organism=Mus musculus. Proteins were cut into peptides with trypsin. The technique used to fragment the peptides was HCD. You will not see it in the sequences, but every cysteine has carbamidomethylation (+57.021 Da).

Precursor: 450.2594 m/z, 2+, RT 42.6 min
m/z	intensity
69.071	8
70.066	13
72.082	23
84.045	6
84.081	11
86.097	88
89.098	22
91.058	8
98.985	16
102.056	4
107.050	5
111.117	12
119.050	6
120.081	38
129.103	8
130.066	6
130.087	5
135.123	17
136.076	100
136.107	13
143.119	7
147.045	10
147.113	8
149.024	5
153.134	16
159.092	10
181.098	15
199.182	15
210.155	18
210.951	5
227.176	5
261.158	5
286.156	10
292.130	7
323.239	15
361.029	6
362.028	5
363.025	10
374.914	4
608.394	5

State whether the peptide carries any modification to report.
Yes. The peptide carries the following: a heavy SILAC label on K7.

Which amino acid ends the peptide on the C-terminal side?
Lysine, K.

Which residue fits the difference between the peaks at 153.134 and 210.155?
The two peaks differ by 57.021; this matches glycine (G), residue mass 57.021.

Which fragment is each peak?
y1 +K(+6.02): 153.134
y2 +G: 210.155
y3 +L: 323.239
y5 +VW: 608.394
b2 +YQ: 292.130
y1-H2O: 135.123
y1-NH3: 136.107
internal VW: 286.156
Imm-V: 72.082
Imm-Q-NH3: 84.045
Imm-L/I: 86.097
Imm-Y: 136.076
Imm-W: 159.092

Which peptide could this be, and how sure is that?
YQVWLGK(+6.02)
Match confidence: strong

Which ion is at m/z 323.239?
Ion: y3. m/z: 323.239. Corresponds to the last 3 residues (LGK), charge 1+.

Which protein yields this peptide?
Kallikrein 1-related peptidase-like b4 (Klk1b4, P00757), residues 66 to 72; number of other genes with the same peptide: 3.